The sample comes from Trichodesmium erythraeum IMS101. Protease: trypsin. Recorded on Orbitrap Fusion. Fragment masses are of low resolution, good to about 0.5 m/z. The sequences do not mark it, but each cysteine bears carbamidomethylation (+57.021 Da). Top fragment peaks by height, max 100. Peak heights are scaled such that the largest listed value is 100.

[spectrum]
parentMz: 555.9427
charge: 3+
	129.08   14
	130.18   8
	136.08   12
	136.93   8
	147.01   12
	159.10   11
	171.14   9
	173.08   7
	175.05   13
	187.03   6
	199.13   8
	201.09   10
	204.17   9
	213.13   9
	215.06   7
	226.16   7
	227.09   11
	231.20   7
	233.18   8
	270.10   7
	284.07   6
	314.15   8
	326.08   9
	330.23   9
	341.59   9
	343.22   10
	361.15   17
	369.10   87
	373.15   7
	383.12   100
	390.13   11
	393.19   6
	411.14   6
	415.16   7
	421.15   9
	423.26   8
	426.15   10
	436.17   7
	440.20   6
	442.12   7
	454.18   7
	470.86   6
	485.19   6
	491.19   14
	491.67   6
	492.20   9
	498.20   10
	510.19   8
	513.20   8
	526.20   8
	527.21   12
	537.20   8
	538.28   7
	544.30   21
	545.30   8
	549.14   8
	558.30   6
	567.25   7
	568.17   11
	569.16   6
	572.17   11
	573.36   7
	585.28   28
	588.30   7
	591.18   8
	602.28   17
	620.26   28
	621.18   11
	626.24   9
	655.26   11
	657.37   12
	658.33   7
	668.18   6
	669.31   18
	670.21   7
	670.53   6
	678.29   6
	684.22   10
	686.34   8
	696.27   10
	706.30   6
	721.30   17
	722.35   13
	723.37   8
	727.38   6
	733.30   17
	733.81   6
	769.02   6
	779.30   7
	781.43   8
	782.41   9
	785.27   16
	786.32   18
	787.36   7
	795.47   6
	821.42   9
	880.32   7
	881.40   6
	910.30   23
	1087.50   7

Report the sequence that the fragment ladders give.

Precursor m/z 555.9427, charge 3+, neutral mass 1664.806 Da.

Start at 19.018 (water plus a proton) and follow the y series from the C-terminus:
y1 147.01: +127.99 = K/Q
y2 204.17: +57.16 = G
y3 390.13: +185.96 = W
y4 491.19: +101.06 = T
y5 620.26: +129.07 = E
y6 733.30: +113.04 = L/I
y7 880.32: +147.02 = F
From the end of the y ladder to the whole peptide (MH+): 785.49 = an unread stretch

b series (read from the N-terminus; start 1.007, a proton):
b 415.16: +414.15 = an unread stretch
b 544.30: +129.14 = E
b 657.37: +113.07 = L/I
b 786.32: +128.95 = E

What the steps support is <gap 414.15>ELEFLETWG(K/Q); they leave the rest open. Each L may be isoleucine.

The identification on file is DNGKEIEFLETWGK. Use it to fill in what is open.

DNGK weighs 414.186, for the gap of 414.15.
The whole peptide comes to 1664.805 Da, against 1664.806 measured.

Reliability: confident
Ions assigned: 620.26 is y5, 544.30 is b5, 786.32 is b7, 733.30 is y6, 602.28 is y5-H2O, 129.08 is y1-H2O, 491.19 is y4, 527.21 is b5-NH3, 657.37 is b6, 147.01 is y1, 159.10 is immonium W, 621.18 is y5 iso1, 390.13 is y3, 626.24 is y10++, 204.17 is y2, 545.30 is b5 iso1, 526.20 is b5-H2O, 880.32 is y7, 415.16 is b4, 588.30 is b10++, 787.36 is b7 iso1, 658.33 is b6 iso1, 373.15 is y3-NH3